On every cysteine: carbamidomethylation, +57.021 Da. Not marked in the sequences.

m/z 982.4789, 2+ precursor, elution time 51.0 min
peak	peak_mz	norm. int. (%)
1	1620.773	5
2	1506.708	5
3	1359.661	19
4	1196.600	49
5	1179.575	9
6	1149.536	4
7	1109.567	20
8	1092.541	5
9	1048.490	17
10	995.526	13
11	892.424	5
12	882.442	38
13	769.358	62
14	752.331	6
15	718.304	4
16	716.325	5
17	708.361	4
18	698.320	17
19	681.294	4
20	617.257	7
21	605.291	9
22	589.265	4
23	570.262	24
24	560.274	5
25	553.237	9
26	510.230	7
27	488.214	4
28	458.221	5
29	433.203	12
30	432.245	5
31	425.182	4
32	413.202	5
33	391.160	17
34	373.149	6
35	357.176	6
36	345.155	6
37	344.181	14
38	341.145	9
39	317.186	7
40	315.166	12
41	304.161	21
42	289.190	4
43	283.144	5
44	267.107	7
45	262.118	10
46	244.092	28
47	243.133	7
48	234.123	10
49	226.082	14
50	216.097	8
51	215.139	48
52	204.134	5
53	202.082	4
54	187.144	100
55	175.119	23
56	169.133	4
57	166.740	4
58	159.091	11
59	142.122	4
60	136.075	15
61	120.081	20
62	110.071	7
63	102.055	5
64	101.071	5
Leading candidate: TLENFYSNLIAQHEER - 99%
Modifications: none | Chemical formula: C86H130N24O29 | Calculated monoisotopic mass: 1962.9436 Da | Explained intensity: 83% | Bonds covered: 14 of 15 | Protein: Serine/threonine-protein kinase 38 (STK38, Q15208) | Residues: 26-41 | Protein's organism: Homo sapiens
Peak labels: [(175.12, "y1"), (304.16, "y2"), (433.20, "y3"), (570.26, "y4"), (698.32, "y5"), (769.36, "y6"), (882.44, "y7"), (995.53, "y8"), (1109.57, "y9"), (1196.60, "y10"), (1359.66, "y11"), (1620.77, "y13"), (215.14, "b2"), (344.18, "b3"), (458.22, "b4"), (605.29, "b5"), (553.24, "y4-NH3"), (681.29, "y5-NH3"), (752.33, "y6-NH3"), (1092.54, "y9-NH3"), (1179.58, "y10-NH3"), (187.14, "a2"), (202.08, "int SN"), (216.10, "int EN-CO"), (226.08, "int EN-H2O"), (234.12, "int NF-CO"), (243.13, "int LE"), (244.09, "int EN"), (262.12, "int NF"), (267.11, "int HE"), (315.17, "int SNL"), (357.18, "int LEN"), (373.15, "int ENF-H2O"), (391.16, "int ENF"), (425.18, "int NFY"), (101.07, "imm(Q)"), (102.06, "imm(E)"), (110.07, "imm(H)"), (120.08, "imm(F)"), (136.08, "imm(Y)")]

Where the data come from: Sample origin: Homo sapiens. Sample details: clinical group: histologically normal; time: adult; material: CD4+ T cells; extract: basic reversed-phase peptide fractionation; method: basic reversed-phase fractionation, LTQ Orbitrap Velos; fraction: 19. Precursors were fragmented using HCD.